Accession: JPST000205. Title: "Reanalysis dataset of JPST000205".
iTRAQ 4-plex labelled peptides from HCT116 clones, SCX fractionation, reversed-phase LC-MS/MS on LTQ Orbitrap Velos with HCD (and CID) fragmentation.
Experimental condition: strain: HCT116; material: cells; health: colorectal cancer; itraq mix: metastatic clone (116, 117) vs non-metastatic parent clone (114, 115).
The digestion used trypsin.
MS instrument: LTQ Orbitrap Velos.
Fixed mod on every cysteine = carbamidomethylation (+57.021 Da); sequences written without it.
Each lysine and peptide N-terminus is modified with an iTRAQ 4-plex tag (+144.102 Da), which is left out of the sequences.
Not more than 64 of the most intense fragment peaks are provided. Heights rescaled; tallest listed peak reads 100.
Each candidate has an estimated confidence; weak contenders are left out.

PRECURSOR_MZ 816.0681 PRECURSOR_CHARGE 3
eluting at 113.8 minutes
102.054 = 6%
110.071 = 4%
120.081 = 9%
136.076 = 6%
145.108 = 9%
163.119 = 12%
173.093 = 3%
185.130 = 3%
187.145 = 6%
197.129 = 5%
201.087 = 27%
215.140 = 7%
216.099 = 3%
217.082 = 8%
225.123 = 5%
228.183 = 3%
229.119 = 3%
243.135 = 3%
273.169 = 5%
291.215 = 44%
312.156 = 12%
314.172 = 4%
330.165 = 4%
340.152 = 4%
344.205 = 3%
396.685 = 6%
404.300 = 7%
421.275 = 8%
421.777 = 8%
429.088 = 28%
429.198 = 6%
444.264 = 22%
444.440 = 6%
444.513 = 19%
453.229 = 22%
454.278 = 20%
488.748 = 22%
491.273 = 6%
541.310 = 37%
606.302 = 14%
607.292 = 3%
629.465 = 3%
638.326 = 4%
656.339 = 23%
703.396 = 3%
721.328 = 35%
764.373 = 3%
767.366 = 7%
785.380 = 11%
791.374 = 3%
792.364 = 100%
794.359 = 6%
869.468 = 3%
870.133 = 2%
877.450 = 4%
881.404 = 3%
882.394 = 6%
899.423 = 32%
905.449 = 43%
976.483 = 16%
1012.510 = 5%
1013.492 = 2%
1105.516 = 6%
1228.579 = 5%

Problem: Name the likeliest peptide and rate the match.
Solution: {"QAFDDAIAELDTLNEDSYK": 0.99}

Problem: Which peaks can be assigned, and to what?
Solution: 291.215: y1 | 454.278: y2 | 541.310: y3 | 656.339: y4 | 785.380: y5 | 899.423: y6 | 1012.510: y7 | 1228.579: y9 | 273.169: b1 | 344.205: b2 | 491.273: b3 | 606.302: b4 | 721.328: b5 | 792.364: b6 | 905.449: b7 | 976.483: b8 | 638.326: y4-H2O | 767.366: y5-H2O | 881.404: y6-H2O | 882.394: y6-NH3 | 764.373: a6 | 877.450: a7 | 173.093: int(AE-CO) | 185.130: int(AI) | 187.145: int(TL-CO) | 197.129: int(TL-H2O) | 201.087: int(AE) | 215.140: int(TL) | 217.082: int(DT) | 225.123: int(EL-H2O) | 229.119: int(LD) | 243.135: int(EL) | 312.156: int(LDT-H2O) | 314.172: int(IAE) | 330.165: int(LDT) | 429.198: int(AELD) | 102.054: immonium E | 120.081: immonium F | 136.076: immonium Y | 145.108: tag ion

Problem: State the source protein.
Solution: 14-3-3 protein eta (YWHAH, Q04917), residues 199 to 217.

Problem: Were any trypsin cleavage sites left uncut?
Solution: Count: 0.